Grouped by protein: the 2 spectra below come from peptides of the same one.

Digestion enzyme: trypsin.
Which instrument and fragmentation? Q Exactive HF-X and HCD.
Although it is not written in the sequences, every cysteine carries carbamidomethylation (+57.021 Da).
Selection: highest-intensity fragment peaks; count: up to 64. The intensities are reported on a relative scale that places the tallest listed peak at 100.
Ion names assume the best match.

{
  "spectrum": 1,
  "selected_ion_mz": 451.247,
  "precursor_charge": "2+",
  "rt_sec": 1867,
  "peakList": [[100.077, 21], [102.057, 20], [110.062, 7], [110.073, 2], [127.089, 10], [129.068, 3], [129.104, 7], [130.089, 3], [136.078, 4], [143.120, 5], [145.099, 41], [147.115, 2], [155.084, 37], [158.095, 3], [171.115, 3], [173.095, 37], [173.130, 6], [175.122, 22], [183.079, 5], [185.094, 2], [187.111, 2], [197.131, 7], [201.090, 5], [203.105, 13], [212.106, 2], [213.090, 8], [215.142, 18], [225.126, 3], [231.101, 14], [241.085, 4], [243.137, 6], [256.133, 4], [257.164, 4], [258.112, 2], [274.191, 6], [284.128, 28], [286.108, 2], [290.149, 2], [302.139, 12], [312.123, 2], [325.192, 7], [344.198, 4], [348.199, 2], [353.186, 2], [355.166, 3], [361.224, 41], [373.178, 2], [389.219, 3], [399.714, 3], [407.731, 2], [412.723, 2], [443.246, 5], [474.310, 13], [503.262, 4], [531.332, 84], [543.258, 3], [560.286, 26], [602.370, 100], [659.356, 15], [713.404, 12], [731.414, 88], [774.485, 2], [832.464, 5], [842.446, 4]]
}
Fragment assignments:
102.06	a1
158.10	y1-NH3
175.12	y1
215.14	a2
225.13	b2-H2O
243.14	b2
290.15	y2
389.22	y3
503.26	y4
543.26	y5-NH3
560.29	y5
659.36	y6
Hits:
1) ELVGNVDR, probability 99%

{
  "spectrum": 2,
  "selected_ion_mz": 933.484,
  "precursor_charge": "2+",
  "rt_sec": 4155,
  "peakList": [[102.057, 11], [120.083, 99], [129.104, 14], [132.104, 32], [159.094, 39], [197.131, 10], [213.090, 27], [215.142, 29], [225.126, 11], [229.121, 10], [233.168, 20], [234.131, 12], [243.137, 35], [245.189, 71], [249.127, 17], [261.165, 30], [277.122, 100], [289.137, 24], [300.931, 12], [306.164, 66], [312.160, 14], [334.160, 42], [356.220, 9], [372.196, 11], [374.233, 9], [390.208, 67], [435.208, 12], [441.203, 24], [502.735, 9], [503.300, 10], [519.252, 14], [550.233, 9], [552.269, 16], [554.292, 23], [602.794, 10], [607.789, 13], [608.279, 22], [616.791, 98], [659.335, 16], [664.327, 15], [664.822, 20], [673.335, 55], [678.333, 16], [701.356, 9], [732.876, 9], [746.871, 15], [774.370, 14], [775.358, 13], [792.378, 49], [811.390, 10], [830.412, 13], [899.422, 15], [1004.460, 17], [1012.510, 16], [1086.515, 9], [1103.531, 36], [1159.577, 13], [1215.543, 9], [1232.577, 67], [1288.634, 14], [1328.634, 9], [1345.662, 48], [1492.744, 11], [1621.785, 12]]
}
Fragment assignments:
102.06	immonium E
120.08	immonium F
132.10	y1
159.09	immonium W
213.09	int(PD)
215.14	int(EL-CO)
225.13	int(EL-H2O)
229.12	int(VE)
233.17	int(LF-CO)
243.14	int(EL)
245.19	y2
249.13	int(FT)
261.17	int(LF)
277.12	int(FE)
306.16	a2
312.16	int(PDV)
334.16	b2
356.22	y3-H2O
372.20	int(ELF-H2O)
374.23	y3
390.21	int(ELF)
435.21	b3
441.20	int(PDVE)
502.74	b8++
519.25	int(ELFE)
550.23	b4
552.27	b9++
554.29	int(PDVEL)
607.79	b10-H2O++
608.28	b10-NH3++
616.79	b10++
664.33	b11-H2O++
664.82	b11-NH3++
673.34	b11++
678.33	b5
701.36	int(PDVELF)
746.87	b12++
774.37	b6-H2O
775.36	b6-NH3
792.38	b6
811.39	b13++
1004.46	b8
1103.53	b9
1215.54	b10-NH3
1232.58	b10
1328.63	b11-NH3
1345.66	b11
1492.74	b12
1621.79	b13
Hits:
1) WFTDKNPDVELFELI, probability 99%

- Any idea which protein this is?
  Peptide chain release factor 3 (prfC, A0A1D2K1X5, Brochothrix thermosphacta).

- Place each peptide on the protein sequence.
  ELVGNVDR (177-184), WFTDKNPDVELFELI (510-524).

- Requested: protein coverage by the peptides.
  23 out of 524 residues (4%).